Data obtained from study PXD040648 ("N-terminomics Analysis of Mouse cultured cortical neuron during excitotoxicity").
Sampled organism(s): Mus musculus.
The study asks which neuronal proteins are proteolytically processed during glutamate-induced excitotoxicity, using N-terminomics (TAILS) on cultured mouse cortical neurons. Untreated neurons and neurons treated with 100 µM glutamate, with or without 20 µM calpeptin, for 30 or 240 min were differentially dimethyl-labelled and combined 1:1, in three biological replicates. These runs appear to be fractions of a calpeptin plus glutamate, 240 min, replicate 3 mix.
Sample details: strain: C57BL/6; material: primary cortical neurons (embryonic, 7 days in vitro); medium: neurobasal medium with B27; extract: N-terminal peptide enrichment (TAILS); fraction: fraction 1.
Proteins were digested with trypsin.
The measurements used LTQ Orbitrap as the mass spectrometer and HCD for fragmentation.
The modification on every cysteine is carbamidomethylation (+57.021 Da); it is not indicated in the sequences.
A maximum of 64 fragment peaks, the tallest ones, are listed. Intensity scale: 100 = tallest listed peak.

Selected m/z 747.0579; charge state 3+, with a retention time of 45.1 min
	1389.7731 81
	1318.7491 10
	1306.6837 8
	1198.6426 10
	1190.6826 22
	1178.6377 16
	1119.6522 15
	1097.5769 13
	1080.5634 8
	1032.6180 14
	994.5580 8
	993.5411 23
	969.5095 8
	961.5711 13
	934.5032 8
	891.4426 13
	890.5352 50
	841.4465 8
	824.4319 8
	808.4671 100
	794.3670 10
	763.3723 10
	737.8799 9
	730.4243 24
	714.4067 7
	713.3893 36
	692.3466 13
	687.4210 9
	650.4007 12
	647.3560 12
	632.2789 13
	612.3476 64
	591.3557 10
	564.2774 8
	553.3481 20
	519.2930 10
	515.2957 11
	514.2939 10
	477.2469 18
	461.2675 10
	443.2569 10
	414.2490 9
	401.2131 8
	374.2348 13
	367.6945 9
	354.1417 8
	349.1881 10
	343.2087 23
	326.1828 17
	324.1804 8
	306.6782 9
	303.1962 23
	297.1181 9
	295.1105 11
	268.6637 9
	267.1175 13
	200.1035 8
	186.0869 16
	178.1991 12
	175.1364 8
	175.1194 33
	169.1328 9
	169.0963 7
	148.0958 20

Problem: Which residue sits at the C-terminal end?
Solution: Residue: arginine (R).

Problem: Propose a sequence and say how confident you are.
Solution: (me2)-AAPPPGQSQAQGQGQPVPTAPAR - good

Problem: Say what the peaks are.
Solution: 808.4671 (y8), 612.3476 (y6), 175.1194 (y1), 993.5411 (y10), 343.2087 (y3), 477.2469 (PPPGQ internal), 326.1828 (y3-17), 1178.6377 (y12), 647.3560 (b7), 515.2957 (y5), 349.1881 (PPPG internal), 519.2930 (b6), 306.6782 (y6^2), 414.2490 (y4), 564.2774 (PPPGQS internal), 1306.6837 (y13)

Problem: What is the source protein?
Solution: SWI/SNF-related matrix-associated actin-dependent regulator of chromatin subfamily D member 3 (Smarcd3, Q6P9Z1), residues 72 to 94.

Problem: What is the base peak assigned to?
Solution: The ion y8 gives the peak at m/z 808.4671; it corresponds to the last 8 residues (PVPTAPAR), charge 1+.

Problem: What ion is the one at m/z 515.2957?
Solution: The ion observed at m/z 515.2957 is y5. It represents the last 5 residues (TAPAR), charge 1+.

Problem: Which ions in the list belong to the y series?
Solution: y1, y3, y4, y5, y6, y8, y10, y12 and y13.